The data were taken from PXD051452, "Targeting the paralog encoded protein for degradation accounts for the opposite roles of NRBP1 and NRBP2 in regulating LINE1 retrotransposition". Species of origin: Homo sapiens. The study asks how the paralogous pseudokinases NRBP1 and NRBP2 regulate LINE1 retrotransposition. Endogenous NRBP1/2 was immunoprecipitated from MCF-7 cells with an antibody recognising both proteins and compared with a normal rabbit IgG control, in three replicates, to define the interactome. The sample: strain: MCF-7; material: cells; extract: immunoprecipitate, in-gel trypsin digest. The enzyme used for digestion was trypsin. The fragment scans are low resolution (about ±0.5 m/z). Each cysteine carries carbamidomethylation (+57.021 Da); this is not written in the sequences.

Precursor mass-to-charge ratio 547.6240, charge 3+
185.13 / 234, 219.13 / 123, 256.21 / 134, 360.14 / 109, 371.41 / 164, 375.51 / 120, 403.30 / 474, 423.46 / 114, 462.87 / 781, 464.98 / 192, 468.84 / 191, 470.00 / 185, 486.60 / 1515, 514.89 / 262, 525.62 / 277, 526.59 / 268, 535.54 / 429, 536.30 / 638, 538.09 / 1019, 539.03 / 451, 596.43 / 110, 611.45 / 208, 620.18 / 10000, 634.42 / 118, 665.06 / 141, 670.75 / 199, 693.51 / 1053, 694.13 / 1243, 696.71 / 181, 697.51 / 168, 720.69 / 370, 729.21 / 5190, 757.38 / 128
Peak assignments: y11^2+ (620.18); y12^2+ (693.51); y12^3+ (462.87); y13^2+ (729.21); y13^3+ (486.60); b2 (185.13)
Peptide call: ALAM[Oxidation]PGRPESPPVFR, probability 0.90
PTMs: oxidation on M4
Formula: C73H117N21O20S
Calculated monoisotopic mass: 1639.8504 Da
Error: -0.2 ppm
Share of listed intensity explained: 70%
Protein match: KN motif and ankyrin repeat domain-containing protein 2 (KANK2, Q63ZY3)
Location: 366-380
Protein's organism: Homo sapiens
Residues whose order the peaks leave open: A1-L2, P5-R15